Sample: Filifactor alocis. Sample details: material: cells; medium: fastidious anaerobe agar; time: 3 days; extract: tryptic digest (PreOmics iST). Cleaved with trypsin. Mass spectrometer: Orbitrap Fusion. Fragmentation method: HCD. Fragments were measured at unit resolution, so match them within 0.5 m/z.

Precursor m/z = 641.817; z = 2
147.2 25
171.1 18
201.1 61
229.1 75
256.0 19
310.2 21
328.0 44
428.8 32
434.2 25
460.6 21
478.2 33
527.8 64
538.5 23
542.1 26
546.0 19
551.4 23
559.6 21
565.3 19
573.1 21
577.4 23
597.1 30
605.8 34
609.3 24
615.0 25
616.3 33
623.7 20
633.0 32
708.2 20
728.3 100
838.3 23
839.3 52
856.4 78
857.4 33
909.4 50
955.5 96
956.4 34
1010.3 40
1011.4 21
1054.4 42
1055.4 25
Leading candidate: EVVVQGEHEEK
Probability correct: 99%
Monoisotopic mass: 1281.6201 Da | Intensity explained: 61% | Backbone bonds with an ion: 7 of 10 | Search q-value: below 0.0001 | Source protein: DNA-directed RNA polymerase subunit beta' (rpoC, D6GQ34) | Residues whose order the peaks leave open: G6-E7, H8-E10
Matched peaks: 147.2 -> y1+ +K | 542.1 -> y4+ +HEE | 728.3 -> y6+ +GE | 856.4 -> y7+ +Q | 428.8 -> y7++ | 955.5 -> y8+ +V | 478.2 -> y8++ | 1054.4 -> y9+ +V | 527.8 -> y9++ | 577.4 -> y10++ +V | 229.1 -> b2+ +EV | 328.0 -> b3+ +V | 838.3 -> y7-H2O+ | 310.2 -> b3-H2O+ | 201.1 -> a2+ | 633.0 -> p-H2O++ | 857.4 -> y7+ iso1 | 956.4 -> y8+ iso1 | 1055.4 -> y9+ iso1